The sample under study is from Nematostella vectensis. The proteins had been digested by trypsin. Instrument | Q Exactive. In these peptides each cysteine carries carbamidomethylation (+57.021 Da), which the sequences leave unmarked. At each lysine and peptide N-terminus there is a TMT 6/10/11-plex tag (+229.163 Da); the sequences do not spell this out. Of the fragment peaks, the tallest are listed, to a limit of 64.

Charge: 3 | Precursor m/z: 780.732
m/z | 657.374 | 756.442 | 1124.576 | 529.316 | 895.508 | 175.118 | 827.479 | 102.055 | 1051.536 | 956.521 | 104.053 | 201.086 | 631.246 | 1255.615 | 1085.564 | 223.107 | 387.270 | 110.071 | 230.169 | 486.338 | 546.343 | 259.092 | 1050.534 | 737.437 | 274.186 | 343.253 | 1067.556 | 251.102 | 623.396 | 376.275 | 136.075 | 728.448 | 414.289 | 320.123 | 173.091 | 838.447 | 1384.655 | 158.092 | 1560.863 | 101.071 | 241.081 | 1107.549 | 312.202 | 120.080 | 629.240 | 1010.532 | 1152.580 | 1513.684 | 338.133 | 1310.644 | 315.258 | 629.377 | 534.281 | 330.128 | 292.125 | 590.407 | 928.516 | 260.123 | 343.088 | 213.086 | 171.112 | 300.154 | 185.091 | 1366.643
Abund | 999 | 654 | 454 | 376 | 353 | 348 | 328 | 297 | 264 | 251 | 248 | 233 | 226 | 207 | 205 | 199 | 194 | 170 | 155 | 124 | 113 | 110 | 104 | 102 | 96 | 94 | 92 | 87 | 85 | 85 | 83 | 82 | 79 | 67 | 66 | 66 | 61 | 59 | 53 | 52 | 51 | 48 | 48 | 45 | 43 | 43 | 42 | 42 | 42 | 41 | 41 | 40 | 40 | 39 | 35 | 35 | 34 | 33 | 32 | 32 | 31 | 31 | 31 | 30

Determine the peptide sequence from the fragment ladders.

Precursor: m/z 780.732; charge: 3+; neutral mass: 2339.174 Da.

y ions read from the C-terminal end; the starting point is water plus a proton (19.018):
y1 175.118: +156.100 = R
y2 274.186: +99.068 = V
y3 387.270: +113.084 = L/I
y4 486.338: +99.068 = V
y5 623.396: +137.058 = H
y6 737.437: +114.041 = N
y8 895.508: +158.071 = a gap that could be A + S, or G + T
y9 1010.532: +115.024 = D
y10 1067.556: +57.024 = G
y11 1124.576: +57.020 = G
y12 1255.615: +131.039 = M
y13 1384.655: +129.040 = E
MH+ minus the last y ion: 955.53 = a gap, not read here

Take a proton (1.007) as the start and read the b series from the N-terminus:
b1 343.253: +342.246 = L/I with the terminal +229.16
b2 414.289: +71.036 = A
b3 529.316: +115.027 = D
b4 657.374: +128.058 = Q
b5 756.442: +99.068 = V
b6 827.479: +71.037 = A
b7 956.521: +129.042 = E
b8 1085.564: +129.043 = E

From these steps alone: LADQVAEEMGGD(158.071 Da)NHVLVR. Mass does not tell L from I, so L stands for either.

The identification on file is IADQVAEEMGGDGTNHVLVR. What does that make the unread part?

The gap of 158.071 is GT, calculated 158.069.
The peptide's calculated mass is 2339.174 Da.

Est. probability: 0.99
Peaks accounted for:
ion	m/z
b4	657.374
b5	756.442
y11	1124.576
b3	529.316
y8	895.508
y1	175.118
b6	827.479
imm(E)	102.055
b7	956.521
imm(M)	104.053
int. AE	201.086
y12	1255.615
b8	1085.564
y3	387.270
imm(H)	110.071
tag ion	230.169
y4	486.338
int. EE	259.092
y10-NH3	1050.534
y6	737.437
y2	274.186
b1	343.253
y10	1067.556
y5	623.396
a5	728.448
b2	414.289
int. AE-CO	173.091
y13	1384.655
y1-NH3	158.092
imm(Q)	101.071
int. EE-H2O	241.081
y11-NH3	1107.549
y5++	312.202
y9	1010.532
a1	315.258
a4	629.377
y10++	534.281
int. AEE	330.128
int. VA	171.112
int. VAE	300.154
y13-H2O	1366.643